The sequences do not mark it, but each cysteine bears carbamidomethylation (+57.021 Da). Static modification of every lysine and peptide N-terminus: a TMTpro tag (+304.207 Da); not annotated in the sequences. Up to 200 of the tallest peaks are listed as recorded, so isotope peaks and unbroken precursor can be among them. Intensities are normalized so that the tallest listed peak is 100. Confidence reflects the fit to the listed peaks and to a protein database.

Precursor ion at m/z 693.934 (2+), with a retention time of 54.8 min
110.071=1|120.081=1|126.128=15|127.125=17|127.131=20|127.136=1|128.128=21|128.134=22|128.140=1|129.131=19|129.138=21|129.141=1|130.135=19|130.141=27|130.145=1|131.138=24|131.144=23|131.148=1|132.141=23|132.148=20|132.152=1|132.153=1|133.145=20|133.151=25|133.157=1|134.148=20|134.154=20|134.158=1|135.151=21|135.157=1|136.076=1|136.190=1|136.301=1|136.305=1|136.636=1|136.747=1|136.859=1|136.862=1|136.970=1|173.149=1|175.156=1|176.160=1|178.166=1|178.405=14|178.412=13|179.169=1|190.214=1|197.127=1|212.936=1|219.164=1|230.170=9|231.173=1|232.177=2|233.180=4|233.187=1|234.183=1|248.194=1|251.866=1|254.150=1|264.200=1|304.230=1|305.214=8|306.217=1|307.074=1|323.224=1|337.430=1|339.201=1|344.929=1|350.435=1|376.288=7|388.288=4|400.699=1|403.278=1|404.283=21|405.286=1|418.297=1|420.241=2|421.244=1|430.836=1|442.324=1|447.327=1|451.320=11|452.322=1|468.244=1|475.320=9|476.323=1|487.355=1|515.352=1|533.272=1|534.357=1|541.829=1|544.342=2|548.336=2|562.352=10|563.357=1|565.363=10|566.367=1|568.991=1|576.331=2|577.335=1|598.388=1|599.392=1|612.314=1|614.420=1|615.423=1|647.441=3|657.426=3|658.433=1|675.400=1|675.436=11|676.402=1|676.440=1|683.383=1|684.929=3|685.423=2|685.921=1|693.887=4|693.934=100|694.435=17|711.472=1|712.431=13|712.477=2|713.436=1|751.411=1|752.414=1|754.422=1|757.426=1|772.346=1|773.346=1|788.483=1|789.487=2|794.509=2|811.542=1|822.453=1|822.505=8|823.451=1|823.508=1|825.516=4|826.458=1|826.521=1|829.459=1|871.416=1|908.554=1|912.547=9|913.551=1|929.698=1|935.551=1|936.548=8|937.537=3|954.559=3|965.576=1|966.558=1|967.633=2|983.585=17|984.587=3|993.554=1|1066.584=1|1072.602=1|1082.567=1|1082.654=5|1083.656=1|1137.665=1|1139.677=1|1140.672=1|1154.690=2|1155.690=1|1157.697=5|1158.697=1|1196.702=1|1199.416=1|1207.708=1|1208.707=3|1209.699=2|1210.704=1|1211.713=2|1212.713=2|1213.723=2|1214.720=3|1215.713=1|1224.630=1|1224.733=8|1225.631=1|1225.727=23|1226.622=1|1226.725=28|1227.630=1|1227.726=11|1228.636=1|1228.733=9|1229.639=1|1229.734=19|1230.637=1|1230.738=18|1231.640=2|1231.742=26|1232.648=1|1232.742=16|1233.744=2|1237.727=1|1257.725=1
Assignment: AVSIFNK - 0.55
Ions assigned:
y1: 451.320
y2: 565.363
y3: 712.431
y4: 825.516
y5: 912.547
b2: 475.320
b3: 562.352
b4: 675.436
b5: 822.505
b6: 936.548
y2-NH3: 548.336
b3-H2O: 544.342
b4-H2O: 657.426
a2: 447.327
a3: 534.357
a4: 647.441
a5: 794.509
a6: 908.554
prec-H2O^2+: 684.929
prec^2+: 693.934
immonium F: 120.081
whole tag: 305.214
reporter: 126.128
reporter: 127.125
reporter: 127.131
reporter: 127.136
reporter: 128.128
reporter: 128.134
reporter: 128.140
reporter: 129.131
reporter: 129.138
reporter: 129.141
reporter: 130.135
reporter: 130.141
reporter: 130.145
reporter: 131.138
reporter: 131.144
reporter: 131.148
reporter: 132.141
reporter: 132.148
reporter: 132.152
reporter: 132.153
reporter: 133.145
reporter: 133.151
reporter: 133.157
reporter: 134.148
reporter: 134.154
reporter: 134.158
reporter: 135.151
reporter: 135.157
whole tag isotope: 306.217
y1 isotope: 452.322
b2 isotope: 476.323
b3 isotope: 563.357
y2 isotope: 566.367
b4-H2O isotope: 658.433
b4 isotope: 676.440
prec^2+ isotope: 694.435
y3 isotope: 713.436
b5 isotope: 823.508
y4 isotope: 826.521
y5 isotope: 913.551

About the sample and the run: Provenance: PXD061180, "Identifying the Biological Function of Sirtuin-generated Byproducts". In terms of species, the sample is from Homo sapiens. Proteins were cut into peptides with trypsin. Acquired on Orbitrap Fusion Lumos with HCD.